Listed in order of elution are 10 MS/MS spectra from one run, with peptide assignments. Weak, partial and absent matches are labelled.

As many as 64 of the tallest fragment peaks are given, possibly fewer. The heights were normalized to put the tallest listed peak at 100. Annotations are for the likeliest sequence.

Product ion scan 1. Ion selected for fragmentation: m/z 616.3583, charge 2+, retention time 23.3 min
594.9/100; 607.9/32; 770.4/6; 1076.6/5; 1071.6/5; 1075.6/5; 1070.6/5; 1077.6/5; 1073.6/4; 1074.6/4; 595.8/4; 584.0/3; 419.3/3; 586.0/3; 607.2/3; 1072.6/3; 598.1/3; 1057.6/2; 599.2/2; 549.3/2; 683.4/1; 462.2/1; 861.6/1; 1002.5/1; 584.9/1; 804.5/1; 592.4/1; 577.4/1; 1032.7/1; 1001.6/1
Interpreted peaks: 462.2 (b1); 549.3 (b2); 592.4 (a3); 770.4 (y8); 804.5 (b5)
Top hit: (tmtpro)-R(cit)SAPSGPVR (90%)

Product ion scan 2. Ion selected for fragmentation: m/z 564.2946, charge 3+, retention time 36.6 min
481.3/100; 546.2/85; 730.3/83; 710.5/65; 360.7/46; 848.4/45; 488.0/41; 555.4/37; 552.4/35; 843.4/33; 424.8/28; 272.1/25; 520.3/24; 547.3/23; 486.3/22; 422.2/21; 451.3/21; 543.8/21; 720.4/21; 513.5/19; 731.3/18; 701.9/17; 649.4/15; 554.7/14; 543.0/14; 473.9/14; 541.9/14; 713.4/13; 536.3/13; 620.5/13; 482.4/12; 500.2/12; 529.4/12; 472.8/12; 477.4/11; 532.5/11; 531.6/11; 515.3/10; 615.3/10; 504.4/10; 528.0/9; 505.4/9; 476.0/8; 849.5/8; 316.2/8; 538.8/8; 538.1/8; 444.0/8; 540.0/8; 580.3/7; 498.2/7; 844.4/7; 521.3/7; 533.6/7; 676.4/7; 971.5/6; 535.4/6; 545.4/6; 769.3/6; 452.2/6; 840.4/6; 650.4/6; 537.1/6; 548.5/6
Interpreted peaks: 272.1 (y2); 360.7 (b5++); 422.2 (y7++); 424.8 (b6++); 477.4 (a2 or y8-H2O++); 481.3 (b7++); 486.3 (y8++); 500.2 (y4); 538.8 (b8++); 615.3 (y5); 649.4 (b4); 710.5 (b11++); 720.4 (b5); 730.3 (y6); 731.3 (y6 13C); 843.4 (y7); 844.4 (y7 13C); 848.4 (b6); 849.5 (b6 13C); 971.5 (y8)
Top hit: (tmtpro)-SLSGAQIDDNNPR (99%)

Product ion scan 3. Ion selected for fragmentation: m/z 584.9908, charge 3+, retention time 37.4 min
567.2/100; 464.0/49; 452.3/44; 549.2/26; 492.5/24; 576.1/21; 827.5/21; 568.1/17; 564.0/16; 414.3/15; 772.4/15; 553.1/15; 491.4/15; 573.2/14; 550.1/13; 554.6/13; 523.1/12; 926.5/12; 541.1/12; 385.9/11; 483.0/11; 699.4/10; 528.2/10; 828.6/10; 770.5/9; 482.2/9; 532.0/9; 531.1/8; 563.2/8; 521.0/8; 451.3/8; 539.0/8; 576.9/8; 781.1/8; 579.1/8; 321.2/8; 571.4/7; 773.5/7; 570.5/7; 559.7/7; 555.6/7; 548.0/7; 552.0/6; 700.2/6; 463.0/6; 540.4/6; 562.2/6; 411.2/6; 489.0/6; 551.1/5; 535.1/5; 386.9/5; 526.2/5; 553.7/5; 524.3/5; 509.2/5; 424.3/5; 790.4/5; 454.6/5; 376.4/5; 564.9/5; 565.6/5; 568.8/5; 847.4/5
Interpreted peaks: 376.4 (b1); 464.0 (y9++); 491.4 (b8++); 492.5 (y10++); 528.2 (y11++); 571.4 (y5-NH3); 699.4 (b4); 770.5 (b5); 772.4 (y7); 773.5 (y7 13C); 827.5 (b6); 828.6 (b6 13C); 926.5 (y9)
Top hit: (tmtpro)-APPEAGPGPSAQTIR (70%) / other (30%)

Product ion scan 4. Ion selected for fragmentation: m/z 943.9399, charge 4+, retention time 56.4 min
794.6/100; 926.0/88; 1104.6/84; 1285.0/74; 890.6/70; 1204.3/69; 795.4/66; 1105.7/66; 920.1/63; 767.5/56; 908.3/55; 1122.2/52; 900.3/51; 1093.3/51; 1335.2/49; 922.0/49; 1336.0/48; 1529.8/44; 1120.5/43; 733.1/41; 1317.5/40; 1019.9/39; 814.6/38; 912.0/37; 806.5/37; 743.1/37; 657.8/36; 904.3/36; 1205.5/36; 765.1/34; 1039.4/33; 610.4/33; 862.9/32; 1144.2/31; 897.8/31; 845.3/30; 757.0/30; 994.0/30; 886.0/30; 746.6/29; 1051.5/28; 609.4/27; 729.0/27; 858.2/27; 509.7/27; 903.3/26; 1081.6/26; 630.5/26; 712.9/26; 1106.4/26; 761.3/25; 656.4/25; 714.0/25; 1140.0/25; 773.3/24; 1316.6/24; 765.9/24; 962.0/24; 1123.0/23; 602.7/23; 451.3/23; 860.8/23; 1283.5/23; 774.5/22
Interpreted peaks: 602.7 (y11++); 630.5 (y6); 806.5 (b4); 1093.3 (b18++); 1104.6 (b7); 1105.7 (b7 13C); 1122.2 (y22++); 1204.3 (y11); 1205.5 (y11 13C); 1285.0 (b22++); 1529.8 (b11)
Top hit: (tmtpro)-VSWENPSPQEAPAAESAEPSQAPC(cam)SETSEAAPR via the M+1 peak (65%) / (tmtpro)-VSWEN(deam)PSPQEAPAAESAEPSQAPC(cam)SETSEAAPR (15%) / (tmtpro)-VSWENPSPQEAPAAESAEPSQ(deam)APC(cam)SETSEAAPR (5%) / other (15%)

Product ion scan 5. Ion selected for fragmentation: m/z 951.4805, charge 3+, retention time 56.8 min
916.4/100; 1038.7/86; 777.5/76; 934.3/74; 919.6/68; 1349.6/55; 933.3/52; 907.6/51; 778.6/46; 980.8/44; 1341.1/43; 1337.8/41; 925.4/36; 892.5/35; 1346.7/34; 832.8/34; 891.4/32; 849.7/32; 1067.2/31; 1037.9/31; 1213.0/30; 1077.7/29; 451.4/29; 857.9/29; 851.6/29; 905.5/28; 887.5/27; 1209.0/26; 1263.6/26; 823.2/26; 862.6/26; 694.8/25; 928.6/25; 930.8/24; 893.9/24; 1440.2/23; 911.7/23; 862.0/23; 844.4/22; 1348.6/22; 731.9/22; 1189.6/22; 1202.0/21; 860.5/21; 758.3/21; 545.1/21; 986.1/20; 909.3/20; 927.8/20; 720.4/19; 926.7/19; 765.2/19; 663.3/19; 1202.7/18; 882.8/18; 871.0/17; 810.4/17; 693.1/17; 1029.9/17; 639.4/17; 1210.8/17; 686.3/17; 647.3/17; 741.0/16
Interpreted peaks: 451.4 (y1); 647.3 (b3); 694.8 (y10++); 720.4 (y4); 777.5 (y5); 778.6 (y5 13C); 832.8 (y12++); 892.5 (y6); 907.6 (b13-H2O++); 916.4 (b13++); 980.8 (b14++); 1038.7 (b15++); 1067.2 (b16++); 1189.6 (b8); 1202.0 (b19++)
Top hit: (tmtpro)-DQVTAQEIFQDN(deam)HEDGPTAK(tmtpro) (50%) / (tmtpro)-DQVTAQ(deam)EIFQDNHEDGPTAK(tmtpro) (5%) / (tmtpro)-DQVTAQEIFQ(deam)DNHEDGPTAK(tmtpro) (5%) / other (40%)

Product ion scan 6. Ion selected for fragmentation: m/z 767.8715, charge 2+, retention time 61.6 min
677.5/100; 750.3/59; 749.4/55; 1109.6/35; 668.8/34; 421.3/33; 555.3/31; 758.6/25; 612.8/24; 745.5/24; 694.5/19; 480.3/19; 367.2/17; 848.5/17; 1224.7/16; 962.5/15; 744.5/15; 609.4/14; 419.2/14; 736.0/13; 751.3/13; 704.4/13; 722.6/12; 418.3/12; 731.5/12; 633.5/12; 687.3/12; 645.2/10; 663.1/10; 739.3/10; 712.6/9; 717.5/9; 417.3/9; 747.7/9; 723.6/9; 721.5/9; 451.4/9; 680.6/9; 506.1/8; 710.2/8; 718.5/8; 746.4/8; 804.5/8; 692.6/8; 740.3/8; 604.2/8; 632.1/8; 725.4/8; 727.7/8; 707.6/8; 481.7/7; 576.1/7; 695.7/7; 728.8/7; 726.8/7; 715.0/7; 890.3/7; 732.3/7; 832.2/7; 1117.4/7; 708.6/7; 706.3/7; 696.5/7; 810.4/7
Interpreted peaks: 418.3 (b1); 633.5 (b3); 687.3 (y5); 848.5 (b5); 962.5 (b6); 1109.6 (b7); 1117.4 (y9); 1224.7 (b8)
Top hit: (tmtpro)-LTNSQNFDEY (99%)

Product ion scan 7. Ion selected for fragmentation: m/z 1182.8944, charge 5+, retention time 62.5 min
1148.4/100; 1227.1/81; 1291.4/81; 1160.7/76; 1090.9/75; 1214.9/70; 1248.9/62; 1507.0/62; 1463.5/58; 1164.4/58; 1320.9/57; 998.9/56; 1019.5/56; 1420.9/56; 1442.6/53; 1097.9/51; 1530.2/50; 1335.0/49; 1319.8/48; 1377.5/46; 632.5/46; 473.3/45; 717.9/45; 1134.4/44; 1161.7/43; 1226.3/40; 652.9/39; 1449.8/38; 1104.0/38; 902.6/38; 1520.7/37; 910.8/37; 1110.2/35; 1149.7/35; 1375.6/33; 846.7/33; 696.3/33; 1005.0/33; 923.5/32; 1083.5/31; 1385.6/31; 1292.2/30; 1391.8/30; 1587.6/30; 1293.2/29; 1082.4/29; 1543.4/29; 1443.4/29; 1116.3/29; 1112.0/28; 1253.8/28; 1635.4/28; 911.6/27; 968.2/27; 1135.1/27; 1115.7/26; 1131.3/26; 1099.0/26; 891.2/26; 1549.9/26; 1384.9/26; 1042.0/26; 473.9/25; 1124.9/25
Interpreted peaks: 1227.1 (y27+++); 1520.7 (y21++)
Top hit: (tmtpro)-FNSYYALMLVIC(cam)ILLLDAILILFSYILILK(tmtpro)SVLAVASQEERHK(tmtpro) via the M+1 peak (20%) / (tmtpro)-FK(tmtpro)EK(tmtpro)K(tmtpro)PQVVQALQEAIDAIFLTTTLQNISEDVLAVMDNK(tmtpro) via the M+1 peak (5%) / other (75%)

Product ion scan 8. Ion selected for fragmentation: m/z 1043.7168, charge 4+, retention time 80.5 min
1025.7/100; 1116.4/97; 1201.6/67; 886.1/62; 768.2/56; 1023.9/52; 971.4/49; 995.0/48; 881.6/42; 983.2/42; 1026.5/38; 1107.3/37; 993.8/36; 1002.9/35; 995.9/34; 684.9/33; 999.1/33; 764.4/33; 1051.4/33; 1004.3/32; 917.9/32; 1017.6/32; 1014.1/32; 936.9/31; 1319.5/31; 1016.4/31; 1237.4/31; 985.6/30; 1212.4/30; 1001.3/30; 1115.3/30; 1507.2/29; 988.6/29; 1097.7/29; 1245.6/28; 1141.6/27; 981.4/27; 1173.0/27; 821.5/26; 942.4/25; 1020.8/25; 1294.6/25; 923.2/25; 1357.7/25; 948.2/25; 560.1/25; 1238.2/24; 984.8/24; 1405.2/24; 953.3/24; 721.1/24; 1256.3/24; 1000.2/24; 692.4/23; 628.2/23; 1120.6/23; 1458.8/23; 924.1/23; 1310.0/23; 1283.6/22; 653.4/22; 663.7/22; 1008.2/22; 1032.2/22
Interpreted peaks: 628.2 (y8++); 653.4 (y3); 692.4 (y10++); 721.1 (y11++); 768.2 (y4); 821.5 (b5); 993.8 (y17++); 1051.4 (b7); 1116.4 (y19++); 1141.6 (y7); 1173.0 (y20++); 1201.6 (y21++); 1310.0 (y23++); 1357.7 (b23-H2O++); 1507.2 (b27-H2O++)
Top hit: (tmtpro)-GQPYATEWSDDESGNPFGGSETN(deam)GGANPFEDDSK(tmtpro) (80%) / other (20%)

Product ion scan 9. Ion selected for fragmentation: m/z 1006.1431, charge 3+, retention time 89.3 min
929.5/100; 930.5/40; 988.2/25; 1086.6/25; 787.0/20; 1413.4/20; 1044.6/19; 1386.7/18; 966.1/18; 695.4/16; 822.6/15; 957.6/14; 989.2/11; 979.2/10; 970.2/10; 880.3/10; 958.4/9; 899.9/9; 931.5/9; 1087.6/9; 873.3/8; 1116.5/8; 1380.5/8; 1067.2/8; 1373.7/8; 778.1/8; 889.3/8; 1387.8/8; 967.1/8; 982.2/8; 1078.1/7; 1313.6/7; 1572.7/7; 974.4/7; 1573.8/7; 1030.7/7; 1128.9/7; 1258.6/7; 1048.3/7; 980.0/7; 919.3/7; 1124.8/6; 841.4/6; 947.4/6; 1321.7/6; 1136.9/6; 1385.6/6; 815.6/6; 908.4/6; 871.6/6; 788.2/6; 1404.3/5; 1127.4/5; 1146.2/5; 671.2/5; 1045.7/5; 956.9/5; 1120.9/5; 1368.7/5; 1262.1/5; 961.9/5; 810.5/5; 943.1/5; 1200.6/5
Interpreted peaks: 695.4 (b4); 787.0 (b11++); 810.5 (b5); 822.6 (b12++); 873.3 (b13++); 880.3 (y15++); 908.4 (y16++); 929.5 (y8); 957.6 (b6); 958.4 (b6 13C); 966.1 (y17++); 979.2 (b15-H2O++); 988.2 (b15++); 1030.7 (y18++); 1044.6 (b16++); 1086.6 (b7); 1087.6 (b7 13C); 1258.6 (b9); 1368.7 (b10-H2O); 1373.7 (y12); 1386.7 (b10); 1387.8 (b10 13C); 1572.7 (b11); 1573.8 (b11 13C)
Top hit: (tmtpro)-AGYVDFEN(deam)GQWATDDIPDDLNSIR (80%) / other (20%)

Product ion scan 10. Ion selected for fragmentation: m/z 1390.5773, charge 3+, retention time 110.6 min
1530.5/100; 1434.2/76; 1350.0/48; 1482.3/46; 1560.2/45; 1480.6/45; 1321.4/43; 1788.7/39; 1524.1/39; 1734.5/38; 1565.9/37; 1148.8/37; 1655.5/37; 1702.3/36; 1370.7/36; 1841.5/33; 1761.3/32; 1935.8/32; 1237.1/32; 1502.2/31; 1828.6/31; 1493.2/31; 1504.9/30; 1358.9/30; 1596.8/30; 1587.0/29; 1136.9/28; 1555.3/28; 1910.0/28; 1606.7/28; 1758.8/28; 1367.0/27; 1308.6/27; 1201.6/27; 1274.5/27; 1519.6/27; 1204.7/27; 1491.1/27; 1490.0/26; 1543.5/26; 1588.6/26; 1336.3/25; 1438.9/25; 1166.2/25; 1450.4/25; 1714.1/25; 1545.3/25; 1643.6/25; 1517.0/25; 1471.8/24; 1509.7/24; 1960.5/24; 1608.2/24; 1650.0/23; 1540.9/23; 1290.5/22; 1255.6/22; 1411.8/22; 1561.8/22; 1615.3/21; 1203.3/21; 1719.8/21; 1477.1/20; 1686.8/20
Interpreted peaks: none made
Top hit: unknown

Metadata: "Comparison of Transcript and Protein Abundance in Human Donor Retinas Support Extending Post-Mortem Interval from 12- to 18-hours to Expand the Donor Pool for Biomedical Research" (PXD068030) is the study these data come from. The sample is from Homo sapiens. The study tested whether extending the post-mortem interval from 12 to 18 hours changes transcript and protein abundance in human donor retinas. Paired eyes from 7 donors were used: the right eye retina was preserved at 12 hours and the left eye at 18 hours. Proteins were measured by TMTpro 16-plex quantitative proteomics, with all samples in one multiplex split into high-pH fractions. Recorded for this sample: material: retina (macular punch inferior to fovea); mixed in multiplex: post-mortem interval 12 h and 18 h, 7 donors; fraction: high pH fraction 17% acetonitrile. Enzymatic digestion was performed using trypsin. The spectra come from Orbitrap Eclipse, and fragmentation was by CID. Fragment m/z values are accurate only to about 0.5.